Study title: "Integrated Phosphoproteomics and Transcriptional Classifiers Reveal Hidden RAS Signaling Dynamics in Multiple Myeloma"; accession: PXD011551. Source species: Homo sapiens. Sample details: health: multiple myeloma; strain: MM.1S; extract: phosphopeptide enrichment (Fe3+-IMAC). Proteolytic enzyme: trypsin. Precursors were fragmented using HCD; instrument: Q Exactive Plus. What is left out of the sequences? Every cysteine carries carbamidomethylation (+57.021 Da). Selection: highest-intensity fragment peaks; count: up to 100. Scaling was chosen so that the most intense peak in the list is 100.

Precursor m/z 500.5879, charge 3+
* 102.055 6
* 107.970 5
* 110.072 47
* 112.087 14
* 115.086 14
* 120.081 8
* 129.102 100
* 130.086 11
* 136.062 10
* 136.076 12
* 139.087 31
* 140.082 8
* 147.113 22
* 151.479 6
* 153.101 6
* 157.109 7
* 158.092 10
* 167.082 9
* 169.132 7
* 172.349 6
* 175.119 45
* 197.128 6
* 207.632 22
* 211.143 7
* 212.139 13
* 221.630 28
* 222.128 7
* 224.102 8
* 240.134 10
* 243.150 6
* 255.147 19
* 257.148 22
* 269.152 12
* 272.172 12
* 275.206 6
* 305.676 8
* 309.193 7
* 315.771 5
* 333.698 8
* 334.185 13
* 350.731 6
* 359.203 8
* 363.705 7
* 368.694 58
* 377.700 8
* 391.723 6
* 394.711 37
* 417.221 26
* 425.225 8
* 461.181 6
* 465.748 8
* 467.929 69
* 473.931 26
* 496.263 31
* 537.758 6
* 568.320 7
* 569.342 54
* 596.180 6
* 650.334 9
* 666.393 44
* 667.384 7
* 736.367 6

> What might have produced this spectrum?
RREAPGS(ph)PPLSPR 99%

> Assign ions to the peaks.
175.119 (y1); 272.172 (y2); 359.203 (y3); 569.342 (y5); 666.393 (y6); 333.698 (y6++); 157.109 (b2++); 221.630 (b3++); 257.148 (b4++); 305.676 (b5++); 334.185 (b6++); 158.092 (y1-NH3); 255.147 (y2-NH3); 425.225 (b3-NH3); 496.263 (b4-NH3); 650.334 (b6-NH3); 368.694 (b7-H3PO4++); 417.221 (b8-H3PO4++); 465.748 (b9-H3PO4++); 467.929 (p-H3PO4+++); 211.143 (int. PL); 102.055 (E immonium); 112.087 (R-NH3 immonium)

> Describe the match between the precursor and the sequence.
By calculation the m/z is 500.5875, which means an error of +0.9 ppm.

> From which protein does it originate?
B-cell CLL/lymphoma 9-like protein (BCL9L, Q86UU0), residues 15 to 27.